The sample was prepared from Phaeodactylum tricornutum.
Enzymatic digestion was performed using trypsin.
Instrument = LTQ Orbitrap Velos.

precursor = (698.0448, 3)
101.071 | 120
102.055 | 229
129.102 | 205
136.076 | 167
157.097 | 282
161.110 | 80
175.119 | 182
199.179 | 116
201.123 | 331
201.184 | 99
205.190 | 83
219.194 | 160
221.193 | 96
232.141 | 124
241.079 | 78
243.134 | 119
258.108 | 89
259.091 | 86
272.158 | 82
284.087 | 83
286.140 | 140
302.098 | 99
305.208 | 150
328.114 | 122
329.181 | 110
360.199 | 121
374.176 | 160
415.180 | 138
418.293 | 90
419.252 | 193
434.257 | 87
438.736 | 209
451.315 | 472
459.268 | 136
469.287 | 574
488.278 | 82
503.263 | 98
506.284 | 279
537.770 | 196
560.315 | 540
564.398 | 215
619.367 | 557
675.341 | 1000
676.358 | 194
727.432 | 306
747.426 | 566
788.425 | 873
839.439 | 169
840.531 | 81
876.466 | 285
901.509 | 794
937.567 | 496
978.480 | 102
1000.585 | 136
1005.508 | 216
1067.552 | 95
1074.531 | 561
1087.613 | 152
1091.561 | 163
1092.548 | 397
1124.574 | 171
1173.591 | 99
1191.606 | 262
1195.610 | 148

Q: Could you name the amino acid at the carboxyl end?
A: Arginine (R)

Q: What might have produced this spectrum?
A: [iTRAQ8plex]-NSLQEESVLIDTVQGR [very high, 99%]

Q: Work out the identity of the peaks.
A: 675.341 -> y(6), 788.425 -> y(7), 901.509 -> y(8), 747.426 -> b(4), 1074.531 -> b(7)-18, 619.367 -> b(3), 560.315 -> y(5), 1092.548 -> b(7), 201.123 -> internal SL, 876.466 -> b(5), 506.284 -> b(2), 1191.606 -> b(8), 102.055 -> immonium E, 1005.508 -> b(6), 419.252 -> b(1), 175.119 -> y(1), 1087.613 -> y(10), 459.268 -> y(4), 1000.585 -> y(9), 232.141 -> y(2), 360.199 -> y(3), 101.071 -> immonium Q, 329.181 -> internal SLQ, 1173.591 -> b(8)-18, 258.108 -> internal QE, 259.091 -> internal EE, 488.278 -> b(2)-18

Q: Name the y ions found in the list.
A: y1, y2, y3, y4, y5, y6, y7, y8, y9 and y10.